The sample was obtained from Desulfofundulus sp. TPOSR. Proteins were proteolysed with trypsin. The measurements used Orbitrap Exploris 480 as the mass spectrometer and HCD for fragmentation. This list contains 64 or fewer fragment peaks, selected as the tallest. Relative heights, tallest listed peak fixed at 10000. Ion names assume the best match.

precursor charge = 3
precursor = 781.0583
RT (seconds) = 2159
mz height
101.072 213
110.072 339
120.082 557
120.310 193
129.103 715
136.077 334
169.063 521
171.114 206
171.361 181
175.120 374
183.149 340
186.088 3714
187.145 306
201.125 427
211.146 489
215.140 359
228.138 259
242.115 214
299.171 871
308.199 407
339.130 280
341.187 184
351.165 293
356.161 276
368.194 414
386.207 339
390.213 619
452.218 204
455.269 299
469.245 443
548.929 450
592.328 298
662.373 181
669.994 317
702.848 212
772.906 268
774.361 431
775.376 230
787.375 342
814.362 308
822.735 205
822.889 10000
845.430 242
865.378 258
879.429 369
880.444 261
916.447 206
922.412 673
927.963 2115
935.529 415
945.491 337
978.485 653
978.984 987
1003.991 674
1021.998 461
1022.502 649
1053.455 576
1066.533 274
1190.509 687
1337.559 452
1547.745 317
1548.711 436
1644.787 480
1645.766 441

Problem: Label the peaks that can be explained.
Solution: 175.120 -> y1 +R, 390.213 -> y3 +NT, 865.378 -> y7, 922.412 -> y8 +G, 1053.455 -> y9 +M, 1190.509 -> y10 +H, 1337.559 -> y11 +F, 1547.745 -> y13 +PI, 774.361 -> y13^2, 1644.787 -> y14 +P, 822.889 -> y14^2, 879.429 -> y15^2 +L, 927.963 -> y16^2 +P, 978.485 -> y17^2 +T, 1021.998 -> y18^2 +S, 186.088 -> b2 +AN, 299.171 -> b3 +L, 386.207 -> b4 +S, 814.362 -> y14-NH3^2, 169.063 -> b2-NH3, 368.194 -> b4-H2O, 469.245 -> b5-H2O, 775.376 -> precursor-NH3^3, 183.149 -> int PL-CO, 201.125 -> int LS, 211.146 -> int PL, 228.138 -> int NL, 308.199 -> int PLP, 455.269 -> int PPIF, 592.328 -> int PPIFH, 110.072 -> imm. H, 120.082 -> imm. F, 978.984 -> y17^2 13C, 1022.502 -> y18^2 13C

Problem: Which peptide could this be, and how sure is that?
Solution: ANLSTPLPPIFHMGSC(pam)VDNTR - almost certain, 99%

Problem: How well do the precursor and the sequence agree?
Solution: A theoretical m/z of 781.0524 puts the error at +7.5 ppm.

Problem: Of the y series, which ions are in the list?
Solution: y1, y3, y7, y8, y9, y10, y11, y13, y14, y15, y16, y17 and y18.

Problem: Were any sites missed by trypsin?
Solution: The peptide contains none.